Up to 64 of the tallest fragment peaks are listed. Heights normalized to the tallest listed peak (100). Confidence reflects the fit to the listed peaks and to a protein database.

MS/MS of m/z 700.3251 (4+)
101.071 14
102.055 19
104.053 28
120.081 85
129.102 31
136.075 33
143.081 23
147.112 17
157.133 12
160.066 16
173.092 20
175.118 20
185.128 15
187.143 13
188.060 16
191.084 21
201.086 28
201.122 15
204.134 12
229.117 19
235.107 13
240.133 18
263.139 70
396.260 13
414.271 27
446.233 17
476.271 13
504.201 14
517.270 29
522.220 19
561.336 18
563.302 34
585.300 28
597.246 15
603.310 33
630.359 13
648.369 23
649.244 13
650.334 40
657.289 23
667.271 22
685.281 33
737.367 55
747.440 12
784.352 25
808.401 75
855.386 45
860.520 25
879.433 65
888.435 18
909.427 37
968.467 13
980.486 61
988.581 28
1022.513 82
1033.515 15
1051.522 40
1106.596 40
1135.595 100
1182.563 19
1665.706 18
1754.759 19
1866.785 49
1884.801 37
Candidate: EKLC(triox)YVALDFEQEMATAASSSSLEK
Estimated confidence: good, 85%
Mods: trioxidation on C4; Calculated monoisotopic mass: 2797.2674 Da; Explained intensity: 55%; Order not fixed by the main ion series: E1-C4, D9-E13, S22-E24
Fragment ions:
  120.081 imm. F
  808.401 y8
  263.139 int(YV)
  879.433 y9
  980.486 y10
  737.367 y7
  855.386 b7
  1051.522 y11
  650.334 y6
  563.302 y5
  685.281 b5
  136.075 imm. Y
  129.102 y1-H2O
  104.053 imm. M
  784.352 b6
  143.081 int(AA)
  657.289 a5
  667.271 b5-H2O
  173.092 int(AT)
  229.117 int(LD)
  522.220 b4
  1182.563 y12
  102.055 a1
  240.133 b2-H2O
  147.112 y1
  201.122 int(SL)
  1033.515 y11-H2O
  185.128 int(AL)
  101.071 imm. Q
  968.467 b8
  476.271 y4
  157.133 int(AL-CO)

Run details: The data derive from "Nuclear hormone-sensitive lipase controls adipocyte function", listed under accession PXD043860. The biological source of the sample is Homo sapiens. enzyme=trypsin. Instrument of acquisition: Q Exactive. The peak lists were processed by MaxQuant, which moves fragments of known charge to their 1+ m/z.